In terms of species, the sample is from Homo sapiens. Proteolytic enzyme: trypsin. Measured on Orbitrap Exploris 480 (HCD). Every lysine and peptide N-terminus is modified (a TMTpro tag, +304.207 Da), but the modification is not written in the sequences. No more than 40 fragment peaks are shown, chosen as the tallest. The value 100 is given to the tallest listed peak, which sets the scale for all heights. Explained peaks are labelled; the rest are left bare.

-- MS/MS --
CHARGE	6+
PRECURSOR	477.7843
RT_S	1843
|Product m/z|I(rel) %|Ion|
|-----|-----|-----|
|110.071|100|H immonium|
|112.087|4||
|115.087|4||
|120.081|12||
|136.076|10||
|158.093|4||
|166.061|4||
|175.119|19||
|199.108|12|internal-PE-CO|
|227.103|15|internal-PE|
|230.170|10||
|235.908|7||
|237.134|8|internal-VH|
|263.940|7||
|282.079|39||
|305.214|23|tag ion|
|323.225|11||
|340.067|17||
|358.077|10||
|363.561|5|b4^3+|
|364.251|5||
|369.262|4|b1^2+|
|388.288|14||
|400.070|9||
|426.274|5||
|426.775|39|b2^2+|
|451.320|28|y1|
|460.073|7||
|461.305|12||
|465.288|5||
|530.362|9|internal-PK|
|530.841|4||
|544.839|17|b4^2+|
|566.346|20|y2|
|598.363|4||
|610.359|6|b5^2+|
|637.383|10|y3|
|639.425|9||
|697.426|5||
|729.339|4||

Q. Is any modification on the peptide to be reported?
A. Modifications to report: none.

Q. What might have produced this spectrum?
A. KDVHMPKHPELADK
ID confidence: confident
Competing matches: none in contention